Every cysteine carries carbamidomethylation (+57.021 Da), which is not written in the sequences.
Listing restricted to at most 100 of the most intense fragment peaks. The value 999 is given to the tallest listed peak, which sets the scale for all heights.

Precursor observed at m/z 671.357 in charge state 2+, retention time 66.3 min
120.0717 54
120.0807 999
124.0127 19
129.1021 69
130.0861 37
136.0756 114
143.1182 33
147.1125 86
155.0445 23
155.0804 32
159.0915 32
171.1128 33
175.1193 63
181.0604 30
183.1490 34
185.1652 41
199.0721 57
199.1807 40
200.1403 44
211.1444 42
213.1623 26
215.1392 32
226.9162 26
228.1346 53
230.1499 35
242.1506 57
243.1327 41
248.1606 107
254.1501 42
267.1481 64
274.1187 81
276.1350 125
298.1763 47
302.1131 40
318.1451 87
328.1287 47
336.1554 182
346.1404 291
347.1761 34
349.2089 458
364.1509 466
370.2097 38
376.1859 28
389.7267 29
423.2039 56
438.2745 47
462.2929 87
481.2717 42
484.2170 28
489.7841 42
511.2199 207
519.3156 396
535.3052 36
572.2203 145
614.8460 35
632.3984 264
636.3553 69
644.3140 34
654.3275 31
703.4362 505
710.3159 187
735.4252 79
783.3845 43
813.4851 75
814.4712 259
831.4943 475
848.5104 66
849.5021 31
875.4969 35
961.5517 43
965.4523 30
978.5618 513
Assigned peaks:
- 147.1125: y1
- 248.1606: y2
- 349.2089: y3
- 462.2929: y4
- 519.3156: y5
- 632.3984: y6
- 703.4362: y7
- 831.4943: y8
- 978.5618: y9
- 489.7841: y9(2+)
- 364.1509: b3
- 511.2199: b4
- 710.3159: b6
- 129.1021: y1-H2O
- 130.0861: y1-NH3
- 230.1499: y2-H2O
- 813.4851: y8-H2O
- 814.4712: y8-NH3
- 481.2717: y9-NH3(2+)
- 199.0721: b2-H2O
- 346.1404: b3-H2O
- 336.1554: a3
- 143.1182: int(LG-CO)
- 171.1128: int(LG)
- 215.1392: int(IT)
- 242.1506: int(ALG)
- 276.1350: int(FQ)
- 370.2097: int(QALG)
- 423.2039: int(FFQ)
- 120.0807: F immonium
What it could be: {"[Formyl]-TSFFQALGITTK": "very likely"}
Modifications: formylation on the N-terminus
Calculated monoisotopic mass: 1340.6976 Da
Matched intensity: 76%
Cleavages seen: 9 of 11
Measured neutral mass: 1340.699 Da

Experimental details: organism=Homo sapiens. Conditions of this sample: strain: HEK-293T; material: cells; genotype: Flag-CDK4 overexpression; treatment: anti-Flag immunoprecipitation; time: 48 h after transfection; extract: Flag M2-agarose pull-down, SDS-PAGE. Digestion of the proteins employed trypsin. The measurements used Orbitrap Fusion Lumos as the mass spectrometer and HCD for fragmentation.